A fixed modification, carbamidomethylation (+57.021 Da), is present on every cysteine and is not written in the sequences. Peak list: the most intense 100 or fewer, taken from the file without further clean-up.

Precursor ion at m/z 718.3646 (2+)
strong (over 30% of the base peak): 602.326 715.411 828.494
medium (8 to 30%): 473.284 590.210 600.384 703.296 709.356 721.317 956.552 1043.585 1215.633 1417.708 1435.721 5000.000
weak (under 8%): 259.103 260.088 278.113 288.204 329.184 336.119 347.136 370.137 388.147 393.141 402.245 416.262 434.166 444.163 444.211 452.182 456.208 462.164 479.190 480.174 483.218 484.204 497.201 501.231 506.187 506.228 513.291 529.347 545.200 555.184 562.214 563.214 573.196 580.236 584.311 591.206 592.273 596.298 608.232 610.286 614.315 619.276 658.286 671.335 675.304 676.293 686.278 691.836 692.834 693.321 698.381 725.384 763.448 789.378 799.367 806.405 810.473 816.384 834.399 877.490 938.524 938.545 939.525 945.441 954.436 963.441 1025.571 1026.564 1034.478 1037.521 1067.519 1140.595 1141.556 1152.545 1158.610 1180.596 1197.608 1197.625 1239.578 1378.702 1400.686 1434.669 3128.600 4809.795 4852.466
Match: GYGDSQLLEANIR
Conf.: 0.99
Also possible: none close
Mass error: +3.0 ppm | Matched intensity: 71% | Cleavages seen: 11 of 12 | Measured neutral mass: 1434.715 Da
Interpreted peaks: y2 (288.204), y3 (402.245), y4 (473.284), y5 (602.326), y6 (715.411), y7 (828.494), y8 (956.552), y9 (1043.585), y10 (1158.610), y11 (1215.633), y12 (1378.702), b3 (278.113), b4 (393.141), b5 (480.174), b6 (608.232), b7 (721.317), b8 (834.399), b9 (963.441), b10 (1034.478), y5-H2O (584.311), y6-NH3 (698.381), y8-H2O (938.545), y9-H2O (1025.571), y9-NH3 (1026.564), y9-H2O++ (513.291), y10-H2O (1140.595), y11-H2O (1197.625), b5-H2O (462.164), b6-NH3 (591.206), b8-H2O (816.384), b9-H2O (945.441), a6 (580.236), a7 (693.321), a8 (806.405), precursor-H2O++ (709.356), precursor (1435.721), int GDS (260.088), int SQL (329.184), int YGD (336.119), int GDSQ (388.147), int DSQL (444.211)

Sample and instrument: Species sampled: Adineta vaga. Sample details: material: whole animal soluble protein extract. Protease for the digest: trypsin. Run on timsTOF Pro.